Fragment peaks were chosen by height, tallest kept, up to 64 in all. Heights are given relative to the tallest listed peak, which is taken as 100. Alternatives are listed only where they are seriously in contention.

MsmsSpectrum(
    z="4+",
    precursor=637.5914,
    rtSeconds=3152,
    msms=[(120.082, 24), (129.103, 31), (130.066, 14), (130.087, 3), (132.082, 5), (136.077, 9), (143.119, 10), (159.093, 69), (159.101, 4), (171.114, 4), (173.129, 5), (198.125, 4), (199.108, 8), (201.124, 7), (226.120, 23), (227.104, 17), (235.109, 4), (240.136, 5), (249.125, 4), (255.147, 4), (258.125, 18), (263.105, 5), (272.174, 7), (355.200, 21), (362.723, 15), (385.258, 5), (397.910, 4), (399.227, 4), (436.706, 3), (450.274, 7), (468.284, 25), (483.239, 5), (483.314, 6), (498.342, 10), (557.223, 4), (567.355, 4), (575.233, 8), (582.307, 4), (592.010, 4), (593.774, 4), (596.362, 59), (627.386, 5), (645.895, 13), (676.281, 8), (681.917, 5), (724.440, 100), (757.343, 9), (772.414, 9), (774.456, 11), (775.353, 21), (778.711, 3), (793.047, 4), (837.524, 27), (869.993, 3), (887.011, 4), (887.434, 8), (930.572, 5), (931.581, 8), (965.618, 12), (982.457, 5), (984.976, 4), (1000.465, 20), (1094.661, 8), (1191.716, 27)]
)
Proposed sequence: VTKDDSEPQWAVPEKLPEIIPR
Est. probability: 0.99
Other candidates: -
Mods: none; Theoretical neutral mass: 2546.3381 Da; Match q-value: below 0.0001; Taxon: Trichoplusia ni; Measured neutral mass: 2546.336 Da
Fragment assignments: 272.174: y(2) | 385.258: y(3) | 498.342: y(4) | 627.386: y(5) | 724.440: y(6) | 362.723: y(6)++ | 837.524: y(7) | 965.618: y(8) | 483.314: y(8)++ | 1094.661: y(9) | 1191.716: y(10) | 596.362: y(10)++ | 397.910: y(10)+++ | 645.895: y(11)++ | 774.456: y(13)++ | 887.011: y(15)++ | 201.124: b(2) | 775.353: b(7) | 436.706: b(8)++ | 1000.465: b(9) | 593.774: b(10)++ | 255.147: y(2)-NH3 | 757.343: b(7)-H2O | 982.457: b(9)-H2O | 173.129: a(2) | 143.119: int AV-CO | 171.114: int AV | 198.125: int PQ-CO | 199.108: int EP-CO | 226.120: int PQ | 227.104: int EP | 258.125: int WA | 355.200: int PEK | 468.284: int PEKL | 483.239: int PQWA | 582.307: int PQWAV | 159.093: imm(W)

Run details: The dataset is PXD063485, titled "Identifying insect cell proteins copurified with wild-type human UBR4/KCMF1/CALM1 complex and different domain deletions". Species of origin: Trichoplusia ni. Complexes overexpressed in High Five cells, purified by HisTrap and size-exclusion chromatography; in-solution urea denaturation, DTT/IAA, digestion with trypsin, LysC or AspN (semi-specific N-terminal search); Orbitrap Exploris 480. Conditions of this sample: strain: High Five cells; material: purified recombinant human UBR4/KCMF1/CALM1 complex with copurified insect proteins; extract: HisTrap affinity and size-exclusion purification. Protease: trypsin. Instrument: Orbitrap Exploris 480 (fragmentation by HCD).